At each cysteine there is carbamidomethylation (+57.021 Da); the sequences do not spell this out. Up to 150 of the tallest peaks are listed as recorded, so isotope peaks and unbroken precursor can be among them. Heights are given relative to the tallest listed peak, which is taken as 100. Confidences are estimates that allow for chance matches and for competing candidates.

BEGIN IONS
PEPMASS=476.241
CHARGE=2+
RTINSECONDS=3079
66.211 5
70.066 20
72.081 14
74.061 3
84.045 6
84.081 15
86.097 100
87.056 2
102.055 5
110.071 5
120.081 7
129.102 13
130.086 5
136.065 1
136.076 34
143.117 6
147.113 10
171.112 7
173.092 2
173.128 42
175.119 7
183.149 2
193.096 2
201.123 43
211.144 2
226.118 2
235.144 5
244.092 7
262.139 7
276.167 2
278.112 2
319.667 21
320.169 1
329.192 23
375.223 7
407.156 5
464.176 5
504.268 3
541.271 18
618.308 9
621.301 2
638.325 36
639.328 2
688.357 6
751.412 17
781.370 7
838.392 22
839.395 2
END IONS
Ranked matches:
  LGYNEIDK (99%)
Chemical formula: C42H66N10O15
Matched intensity: 48%
Bonds covered: 7 of 7
From protein: T-complex protein 1 subunit theta, putative (PBANKA_0310900, A0A509AF03)
Protein's organism: Plasmodium berghei
Neutral mass: 950.467 Da
Peak annotations: 84.045 (E-H2O immonium), 84.081 (K-NH3 immonium), 86.097 (L/I immonium), 87.056 (N immonium), 102.055 (E immonium), 129.102 (y_1-H2O+), 130.086 (y_1-NH3+), 136.076 (Y immonium), 143.117 (a_2+), 147.113 (y_1+), 171.112 (b_2+), 262.139 (y_2+), 375.223 (y_3+), 407.156 (int(YNE)), 464.176 (int(GYNE)), 504.268 (y_4+), 618.308 (y_5+), 781.370 (y_6+), 838.392 (y_7+), 839.395 (y_7+ isotope)
Likely also present: TVLPPDGPR (2+), giving 175.119 (y_1+), 201.123 (b_2+), 329.192 (y_3+), 541.271 (y_5+), 638.325 (y_6+), 751.412 (y_7+)

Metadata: For digestion, trypsin was used. Mass spectrometer: Q Exactive Plus.